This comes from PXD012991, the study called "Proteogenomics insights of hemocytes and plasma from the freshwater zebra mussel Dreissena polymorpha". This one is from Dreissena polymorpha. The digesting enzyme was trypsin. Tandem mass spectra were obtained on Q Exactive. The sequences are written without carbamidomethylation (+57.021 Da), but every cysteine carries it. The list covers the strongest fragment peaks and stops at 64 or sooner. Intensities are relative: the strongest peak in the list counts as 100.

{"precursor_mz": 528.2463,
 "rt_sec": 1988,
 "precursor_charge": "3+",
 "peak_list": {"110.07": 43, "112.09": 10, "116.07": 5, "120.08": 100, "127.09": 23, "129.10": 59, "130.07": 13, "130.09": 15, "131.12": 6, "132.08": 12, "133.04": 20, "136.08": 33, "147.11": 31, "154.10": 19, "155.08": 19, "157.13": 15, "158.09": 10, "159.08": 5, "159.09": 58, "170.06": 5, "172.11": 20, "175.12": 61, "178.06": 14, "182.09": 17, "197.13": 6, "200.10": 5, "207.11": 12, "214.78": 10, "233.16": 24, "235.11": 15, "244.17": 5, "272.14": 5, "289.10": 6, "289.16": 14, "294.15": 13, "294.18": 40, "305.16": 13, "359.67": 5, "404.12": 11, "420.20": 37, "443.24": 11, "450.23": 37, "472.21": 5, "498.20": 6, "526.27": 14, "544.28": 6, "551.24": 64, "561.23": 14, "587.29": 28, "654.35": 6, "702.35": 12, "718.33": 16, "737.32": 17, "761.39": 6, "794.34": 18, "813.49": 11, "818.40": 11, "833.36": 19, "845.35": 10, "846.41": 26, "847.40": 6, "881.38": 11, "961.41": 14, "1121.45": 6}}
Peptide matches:
1. RQTGTTGSGWMMNR: 99%
Monoisotopic mass: 1581.7140 Da; Error: +1.9 ppm; Explained intensity: 31%; Bonds covered: 9 of 13; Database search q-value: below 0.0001; Stretches of unproven order: R1-G4, T6-G7
Ion assignments:
imm. R-NH3: 112.09
y1-NH3: 158.09
imm. W: 159.09
y1: 175.12
y2-NH3: 272.14
y2: 289.16
y3: 420.20
b4: 443.24
b5-H2O: 526.27
b5: 544.28
y4: 551.24
b7: 702.35
y5: 737.32
y6: 794.34
b9: 846.41
y7: 881.38